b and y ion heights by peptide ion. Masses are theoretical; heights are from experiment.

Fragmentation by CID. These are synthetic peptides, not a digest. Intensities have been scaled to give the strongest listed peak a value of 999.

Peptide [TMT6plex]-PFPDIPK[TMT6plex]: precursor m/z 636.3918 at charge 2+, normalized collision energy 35
327.223 [50] [b(1)] 376.276 [250] [y(1)] 473.328 [490] [y(2)]
474.291 [529] [b(2)] 571.344 [50] [b(3)] 586.413 [999] [y(3)]
686.371 [919] [b(4)] 701.440 [40] [y(4)] 798.492 [430] [y(5)]
799.455 [330] [b(5)] 945.561 [50] [y(6)]

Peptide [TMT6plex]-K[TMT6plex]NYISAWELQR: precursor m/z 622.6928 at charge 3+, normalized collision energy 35
294.218 [50] [b(1)²⁺] 303.178 [20] [y(2)] 351.239 [140] [b(2)²⁺]
416.262 [220] [y(3)] 432.771 [300] [b(3)²⁺] 489.313 [370] [b(4)²⁺]
532.829 [190] [b(5)²⁺] 545.304 [70] [y(4)] 568.347 [390] [b(6)²⁺]
587.428 [30] [b(1)] 661.387 [160] [b(7)²⁺] 701.471 [10] [b(2)]
725.908 [999] [b(8)²⁺] 731.383 [120] [y(5)] 782.450 [280] [b(9)²⁺]
802.421 [80] [y(6)] 846.480 [230] [b(10)²⁺] 864.534 [20] [b(3)]
889.453 [360] [y(7)] 977.618 [30] [b(4)] 1002.537 [90] [y(8)]
1135.688 [30] [b(6)] 1165.600 [30] [y(9)] 1279.643 [30] [y(10)]

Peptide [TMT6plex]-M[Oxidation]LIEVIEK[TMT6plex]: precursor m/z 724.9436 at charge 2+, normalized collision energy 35
359.239 [40] [y(4)²⁺] 376.276 [769] [y(1)] 377.206 [370] [b(1)]
423.760 [10] [y(5)²⁺] 480.302 [60] [y(6)²⁺] 490.290 [320] [b(2)]
505.318 [619] [y(2)] 536.844 [20] [y(7)²⁺] 603.374 [669] [b(3)]
618.402 [739] [y(3)] 717.471 [689] [y(4)] 732.416 [320] [b(4)]
831.485 [430] [b(5)] 846.513 [999] [y(5)] 944.569 [330] [b(6)]
959.597 [569] [y(6)] 1072.682 [619] [y(7)] 1073.611 [609] [b(7)]

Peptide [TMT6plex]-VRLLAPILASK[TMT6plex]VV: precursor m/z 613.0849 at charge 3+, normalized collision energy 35
217.155 [28] [y(2)] 243.174 [14] [b(2)²⁺] 299.716 [14] [b(3)²⁺]
329.239 [14] [b(1)] 356.258 [28] [b(4)²⁺] 391.776 [84] [b(5)²⁺]
440.303 [239] [b(6)²⁺] 485.340 [14] [b(2)] 496.845 [352] [b(7)²⁺]
528.355 [56] [y(8)²⁺] 553.387 [901] [b(8)²⁺] 563.873 [211] [y(9)²⁺]
574.413 [999] [y(3)] 588.905 [422] [b(9)²⁺] 598.424 [70] [b(3)]
632.421 [99] [b(10)²⁺] 661.445 [394] [y(4)] 711.508 [42] [b(4)]
732.482 [422] [y(5)] 755.008 [14] [y(12)²⁺] 782.545 [127] [b(5)]
811.050 [155] [b(11)²⁺] 845.566 [183] [y(6)] 860.584 [14] [b(12)²⁺]
958.650 [14] [y(7)] 992.682 [141] [b(7)] 1055.703 [42] [y(8)]
1105.766 [28] [b(8)] 1176.803 [14] [b(9)]

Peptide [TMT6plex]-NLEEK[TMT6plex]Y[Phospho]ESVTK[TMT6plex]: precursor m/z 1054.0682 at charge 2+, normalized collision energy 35
344.213 [270] [b(1)] 376.276 [619] [y(1)] 457.297 [280] [b(2)]
477.323 [769] [y(2)] 536.824 [40] [b(5)²⁺] 576.392 [230] [y(3)]
586.340 [809] [b(3)] 658.339 [30] [b(6)²⁺] 663.424 [819] [y(4)]
696.881 [170] [y(7)²⁺] 715.382 [609] [b(4)] 722.860 [50] [b(7)²⁺]
761.402 [30] [y(8)²⁺] 766.376 [130] [b(8)²⁺] 792.466 [270] [y(5)]
815.910 [60] [b(9)²⁺] 825.923 [210] [y(9)²⁺] 866.434 [40] [b(10)²⁺]
882.465 [679] [y(10)²⁺] 1035.496 [999] [y(6)] 1072.640 [400] [b(5)]
1315.670 [130] [b(6)] 1392.754 [519] [y(7)] 1444.713 [629] [b(7)]
1521.797 [60] [y(8)] 1531.745 [130] [b(8)] 1630.813 [390] [b(9)]
1650.839 [170] [y(9)] 1731.861 [150] [b(10)] 1763.923 [120] [y(10)]

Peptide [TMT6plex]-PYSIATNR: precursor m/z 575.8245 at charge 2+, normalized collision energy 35
175.119 [330] [y(1)] 231.127 [50] [y(4)²⁺] 287.669 [70] [y(5)²⁺]
289.162 [100] [y(2)] 327.223 [20] [b(1)] 331.185 [60] [y(6)²⁺]
390.210 [120] [y(3)] 412.717 [20] [y(7)²⁺] 461.247 [270] [y(4)]
490.286 [410] [b(2)] 577.318 [100] [b(3)] 661.363 [440] [y(6)]
690.402 [779] [b(4)] 761.440 [999] [b(5)] 824.426 [310] [y(7)]
862.487 [559] [b(6)] 976.530 [719] [b(7)]

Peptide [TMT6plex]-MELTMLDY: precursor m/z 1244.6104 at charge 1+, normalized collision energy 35
361.211 [10] [b(1)] 490.253 [110] [b(2)] 603.337 [110] [b(3)]
704.385 [200] [b(4)] 835.426 [340] [b(5)] 948.510 [410] [b(6)]
1063.536 [999] [b(7)]

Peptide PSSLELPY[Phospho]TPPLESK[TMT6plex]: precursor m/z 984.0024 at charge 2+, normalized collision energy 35
376.276 [60] [y(1)] 385.208 [20] [b(4)] 463.308 [50] [y(2)]
514.251 [120] [b(5)] 592.350 [40] [y(3)] 627.335 [330] [b(6)]
670.839 [130] [y(9)²⁺] 705.434 [10] [y(4)] 724.388 [30] [b(7)]
727.381 [170] [y(10)²⁺] 791.902 [20] [y(11)²⁺] 802.487 [40] [y(5)]
848.444 [20] [y(12)²⁺] 899.540 [539] [y(6)] 935.476 [679] [y(14)²⁺]
967.417 [140] [b(8)] 1000.588 [90] [y(7)] 1068.465 [140] [b(9)]
1165.518 [10] [b(10)] 1243.617 [150] [y(8)] 1262.570 [10] [b(11)]
1340.670 [999] [y(9)] 1375.655 [10] [b(12)] 1453.754 [160] [y(10)]
1504.697 [20] [b(13)] 1591.729 [10] [b(14)]

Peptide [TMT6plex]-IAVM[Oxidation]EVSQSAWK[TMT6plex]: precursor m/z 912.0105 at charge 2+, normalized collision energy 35
343.254 [260] [b(1)] 376.276 [440] [y(1)] 414.291 [340] [b(2)]
513.360 [420] [b(3)] 562.355 [440] [y(2)] 582.317 [40] [y(8)²⁺]
633.392 [240] [y(3)] 655.834 [40] [y(9)²⁺] 660.395 [140] [b(4)]
705.368 [20] [y(10)²⁺] 720.424 [400] [y(4)] 740.887 [999] [y(11)²⁺]
789.438 [260] [b(5)] 848.483 [879] [y(5)] 888.506 [400] [b(6)]
935.515 [559] [y(6)] 975.538 [100] [b(7)] 1034.583 [300] [y(7)]
1103.597 [160] [b(8)] 1163.626 [260] [y(8)] 1190.629 [100] [b(9)]
1261.666 [180] [b(10)] 1310.661 [200] [y(9)] 1409.730 [220] [y(10)]
1447.745 [240] [b(11)] 1480.767 [380] [y(11)]

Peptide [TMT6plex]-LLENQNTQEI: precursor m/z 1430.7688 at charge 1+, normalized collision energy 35
456.338 [60] [b(2)] 585.381 [150] [b(3)] 699.424 [140] [b(4)]
827.482 [210] [b(5)] 941.525 [260] [b(6)] 975.438 [60] [y(8)]
1042.573 [250] [b(7)] 1088.522 [100] [y(9)] 1170.632 [420] [b(8)]
1299.674 [999] [b(9)]

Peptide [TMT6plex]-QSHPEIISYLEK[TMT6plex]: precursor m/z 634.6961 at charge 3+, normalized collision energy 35
291.664 [14] [b(3)²⁺] 340.190 [71] [b(4)²⁺] 376.276 [471] [y(1)]
391.237 [57] [y(4)²⁺] 404.711 [542] [b(5)²⁺] 434.753 [14] [y(5)²⁺]
461.253 [29] [b(6)²⁺] 491.295 [14] [y(6)²⁺] 505.318 [999] [y(2)]
517.795 [942] [b(7)²⁺] 547.837 [29] [y(7)²⁺] 561.311 [328] [b(8)²⁺]
582.320 [442] [b(3)] 612.358 [57] [y(8)²⁺] 618.402 [742] [y(3)]
642.843 [214] [b(9)²⁺] 660.884 [214] [y(9)²⁺] 699.385 [528] [b(10)²⁺]
763.906 [371] [b(11)²⁺] 772.930 [14] [y(11)²⁺] 781.466 [385] [y(4)]
808.415 [29] [b(5)] 868.498 [542] [y(5)] 921.499 [43] [b(6)]
981.582 [157] [y(6)] 1034.583 [29] [b(7)] 1094.666 [43] [y(7)]

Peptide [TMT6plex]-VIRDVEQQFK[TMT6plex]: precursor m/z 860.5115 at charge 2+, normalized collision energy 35
329.239 [130] [b(1)] 376.276 [999] [y(1)] 442.323 [110] [b(2)]
471.285 [30] [b(6)²⁺] 523.344 [340] [y(2)] 535.314 [40] [b(7)²⁺]
598.424 [180] [b(3)] 599.343 [190] [b(8)²⁺] 639.854 [70] [y(8)²⁺]
651.403 [250] [y(3)] 672.877 [210] [b(9)²⁺] 696.396 [320] [y(9)²⁺]
713.451 [829] [b(4)] 779.461 [929] [y(4)] 812.519 [200] [b(5)]
908.504 [160] [y(5)] 941.562 [989] [b(6)] 1007.572 [789] [y(6)]
1069.620 [190] [b(7)] 1122.599 [340] [y(7)] 1197.679 [250] [b(8)]
1278.700 [30] [y(8)] 1344.747 [400] [b(9)] 1391.784 [100] [y(9)]

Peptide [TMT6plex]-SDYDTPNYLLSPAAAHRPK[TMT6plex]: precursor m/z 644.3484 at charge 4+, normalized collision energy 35
315.218 [30] [y(3)²⁺] 359.556 [30] [y(8)³⁺] 376.276 [70] [y(1)]
383.748 [10] [y(4)²⁺] 388.566 [20] [y(9)³⁺] 419.266 [30] [y(5)²⁺]
426.261 [20] [y(10)³⁺] 432.229 [10] [b(2)] 463.956 [30] [y(11)³⁺]
473.328 [80] [y(2)] 490.304 [30] [y(7)²⁺] 518.310 [20] [y(12)³⁺]
538.830 [779] [y(8)²⁺] 556.325 [20] [y(13)³⁺] 582.346 [999] [y(9)²⁺]
588.675 [360] [y(14)³⁺] 595.292 [50] [b(3)] 622.358 [120] [y(15)³⁺]
629.430 [80] [y(3)] 638.888 [190] [y(10)²⁺] 695.430 [420] [y(11)²⁺]
701.355 [30] [b(17)³⁺] 710.319 [70] [b(4)] 715.055 [20] [y(17)³⁺]
733.706 [10] [b(18)³⁺] 766.489 [20] [y(4)] 776.962 [100] [y(12)²⁺]
811.367 [280] [b(5)] 837.526 [20] [y(5)] 882.510 [30] [y(14)²⁺]
1022.463 [130] [b(7)] 1129.592 [60] [y(18)²⁺] 1185.526 [50] [b(8)]
1298.610 [10] [b(9)]

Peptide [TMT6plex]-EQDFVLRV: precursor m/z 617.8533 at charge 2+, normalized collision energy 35
274.187 [30] [y(2)] 359.213 [90] [b(1)] 387.271 [30] [y(3)]
486.340 [20] [y(4)] 487.271 [40] [b(2)] 559.314 [370] [b(7)²⁺]
602.298 [999] [b(3)] 633.408 [909] [y(5)] 748.435 [30] [y(6)]
749.367 [130] [b(4)] 848.435 [250] [b(5)] 876.494 [100] [y(7)]
961.519 [120] [b(6)]